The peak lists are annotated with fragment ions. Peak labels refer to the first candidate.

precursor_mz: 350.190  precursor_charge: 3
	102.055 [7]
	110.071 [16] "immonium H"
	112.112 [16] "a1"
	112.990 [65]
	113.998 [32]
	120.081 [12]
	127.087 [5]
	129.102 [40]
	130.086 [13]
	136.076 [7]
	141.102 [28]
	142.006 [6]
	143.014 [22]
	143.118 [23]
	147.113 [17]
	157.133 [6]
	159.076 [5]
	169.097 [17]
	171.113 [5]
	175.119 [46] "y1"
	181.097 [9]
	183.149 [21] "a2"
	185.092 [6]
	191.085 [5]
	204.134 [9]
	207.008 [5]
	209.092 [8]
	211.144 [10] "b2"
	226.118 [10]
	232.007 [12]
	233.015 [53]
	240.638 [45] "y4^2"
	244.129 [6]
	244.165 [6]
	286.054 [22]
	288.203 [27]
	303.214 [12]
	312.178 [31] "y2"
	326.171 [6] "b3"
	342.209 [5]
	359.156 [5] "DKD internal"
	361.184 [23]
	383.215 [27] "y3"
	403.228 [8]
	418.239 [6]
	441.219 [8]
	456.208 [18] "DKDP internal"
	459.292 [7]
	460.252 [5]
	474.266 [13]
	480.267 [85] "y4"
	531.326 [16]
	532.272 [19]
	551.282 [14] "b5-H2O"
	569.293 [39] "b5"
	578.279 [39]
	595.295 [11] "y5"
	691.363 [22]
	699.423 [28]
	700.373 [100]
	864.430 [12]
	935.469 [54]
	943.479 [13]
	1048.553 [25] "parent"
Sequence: (+26)-LADKDPAHR (prob. 85%)
Calculated monoisotopic mass: 1047.5461 Da | Bond coverage: 7 of 8 | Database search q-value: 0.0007 | Precursor neutral mass: 1047.548 Da | Order taken from the database: L1-A2

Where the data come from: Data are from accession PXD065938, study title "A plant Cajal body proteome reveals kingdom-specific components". Biological source: Nicotiana benthamiana. The sample: material: leaf nuclear fractions and isolated Cajal bodies; extract: fluorescence-activated sorted nuclei and particles, crosslink reversed; method: label-free, Orbitrap Exploris 480, top20 HCD; pooled peak list. The protein sample was treated with trypsin for digestion. Fragments with a clear isotope pattern were recalculated as singly charged ions.